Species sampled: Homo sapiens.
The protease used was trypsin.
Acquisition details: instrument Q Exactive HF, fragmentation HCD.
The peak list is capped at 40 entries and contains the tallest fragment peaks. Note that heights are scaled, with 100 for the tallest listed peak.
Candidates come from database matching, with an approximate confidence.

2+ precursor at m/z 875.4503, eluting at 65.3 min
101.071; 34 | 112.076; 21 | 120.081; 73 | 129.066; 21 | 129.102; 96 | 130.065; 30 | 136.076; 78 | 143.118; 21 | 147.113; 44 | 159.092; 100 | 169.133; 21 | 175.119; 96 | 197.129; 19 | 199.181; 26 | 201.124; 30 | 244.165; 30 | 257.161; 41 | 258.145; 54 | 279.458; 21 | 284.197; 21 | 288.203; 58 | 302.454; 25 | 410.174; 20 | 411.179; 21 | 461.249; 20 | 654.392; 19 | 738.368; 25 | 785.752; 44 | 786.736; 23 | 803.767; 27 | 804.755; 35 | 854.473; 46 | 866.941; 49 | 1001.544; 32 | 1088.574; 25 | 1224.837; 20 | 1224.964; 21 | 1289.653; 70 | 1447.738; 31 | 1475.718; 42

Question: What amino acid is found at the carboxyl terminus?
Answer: It is lysine (K).

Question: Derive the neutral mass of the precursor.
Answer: It comes to 1748.886 Da, via (m/z − 1.00728) × 2.

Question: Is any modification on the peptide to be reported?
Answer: No, nothing to report.

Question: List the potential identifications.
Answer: RLEALAAEFSSNWQK [0.99]

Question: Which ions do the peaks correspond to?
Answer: imm(Q) 101.071 | imm(F) 120.081 | y1-H2O 129.102 | y1 147.113 | imm(W) 159.092 | y2-H2O 257.161 | y2-NH3 258.145 | y3 461.249 | b6 654.392 | b13 2+ 738.368 | b8 854.473 | parent-NH3 2+ 866.941 | b9 1001.544 | b10 1088.574 | b12 1289.653 | a13 1447.738 | b13 1475.718